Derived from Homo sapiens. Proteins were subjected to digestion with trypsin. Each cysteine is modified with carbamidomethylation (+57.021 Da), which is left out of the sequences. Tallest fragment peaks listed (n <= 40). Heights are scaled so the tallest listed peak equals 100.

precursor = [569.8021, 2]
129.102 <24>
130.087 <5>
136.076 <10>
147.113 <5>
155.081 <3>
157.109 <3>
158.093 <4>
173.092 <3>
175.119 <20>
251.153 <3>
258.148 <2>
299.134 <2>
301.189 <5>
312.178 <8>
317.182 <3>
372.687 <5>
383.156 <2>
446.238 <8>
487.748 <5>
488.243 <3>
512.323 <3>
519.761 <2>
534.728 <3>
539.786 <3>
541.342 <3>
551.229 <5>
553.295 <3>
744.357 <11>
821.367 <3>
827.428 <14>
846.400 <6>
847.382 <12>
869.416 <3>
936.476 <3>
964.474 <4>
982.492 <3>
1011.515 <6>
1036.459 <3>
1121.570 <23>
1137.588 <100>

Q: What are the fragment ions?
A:
175.119: y(1) +R
312.178: y(2) +H
869.416: y(7)
982.492: y(8) +L
512.323: b(4)
827.428: b(7) +GEE
964.474: b(8) +H
157.109: y(1)-H2O
158.093: y(1)-NH3

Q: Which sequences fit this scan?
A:
1. RLLEGEEHR	firm, 99%

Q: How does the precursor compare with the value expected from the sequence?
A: Theory gives m/z 569.8018; the error is then +0.5 ppm.